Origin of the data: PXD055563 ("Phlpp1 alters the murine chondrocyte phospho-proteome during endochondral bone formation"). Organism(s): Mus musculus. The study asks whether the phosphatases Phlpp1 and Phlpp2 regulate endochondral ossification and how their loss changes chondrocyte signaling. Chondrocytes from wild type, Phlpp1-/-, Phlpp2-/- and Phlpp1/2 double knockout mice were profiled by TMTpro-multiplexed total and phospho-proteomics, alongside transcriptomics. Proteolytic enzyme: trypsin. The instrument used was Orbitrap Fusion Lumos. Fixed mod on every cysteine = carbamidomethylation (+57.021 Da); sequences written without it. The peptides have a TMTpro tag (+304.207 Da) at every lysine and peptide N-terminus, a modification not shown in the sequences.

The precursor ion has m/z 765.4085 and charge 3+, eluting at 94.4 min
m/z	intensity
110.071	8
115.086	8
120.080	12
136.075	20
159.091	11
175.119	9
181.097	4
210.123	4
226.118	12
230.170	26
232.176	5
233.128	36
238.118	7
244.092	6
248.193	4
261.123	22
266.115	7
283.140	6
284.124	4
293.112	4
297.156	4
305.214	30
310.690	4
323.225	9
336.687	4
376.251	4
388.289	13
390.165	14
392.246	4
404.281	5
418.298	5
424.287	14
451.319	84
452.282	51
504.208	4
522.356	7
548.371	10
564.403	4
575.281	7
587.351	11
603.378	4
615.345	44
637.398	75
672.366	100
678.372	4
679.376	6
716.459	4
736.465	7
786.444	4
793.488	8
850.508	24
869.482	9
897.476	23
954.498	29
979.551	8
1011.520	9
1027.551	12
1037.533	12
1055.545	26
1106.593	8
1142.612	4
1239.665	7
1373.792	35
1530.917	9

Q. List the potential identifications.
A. FYGPQGTPYEGGVWK (near certain, 99%)

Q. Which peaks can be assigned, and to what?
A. 451.319 y1 +K | 637.398 y2 +W | 736.465 y3 +V | 793.488 y4 +G | 850.508 y5 +G | 979.551 y6 +E | 1142.612 y7 +Y | 1239.665 y8 +P | 452.282 b1 +F | 615.345 b2 +Y | 672.366 b3 +G | 897.476 b5 +PQ | 954.498 b6 +G | 1055.545 b7 +T | 310.690 y2-NH3(2+) | 1037.533 b7-H2O | 424.287 a1 | 587.351 a2 | 869.482 a5 | 1027.551 a7 | 226.118 internal-PQ | 233.128 internal-PY-CO | 244.092 internal-EGG | 261.123 internal-PY | 283.140 internal-GPQ | 293.112 internal-YE | 390.165 internal-PYE | 504.208 internal-PYEGG | 120.080 F immonium | 136.075 Y immonium | 159.091 W immonium | 305.214 intact tag

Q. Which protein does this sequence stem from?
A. Ubiquitin-conjugating enzyme E2 H (Ube2h, P62257), residues 38 to 52.

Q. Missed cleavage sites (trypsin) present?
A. Zero.

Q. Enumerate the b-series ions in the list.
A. b1, b2, b3, b5, b6 and b7.

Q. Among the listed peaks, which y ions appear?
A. y1, y2, y3, y4, y5, y6, y7 and y8.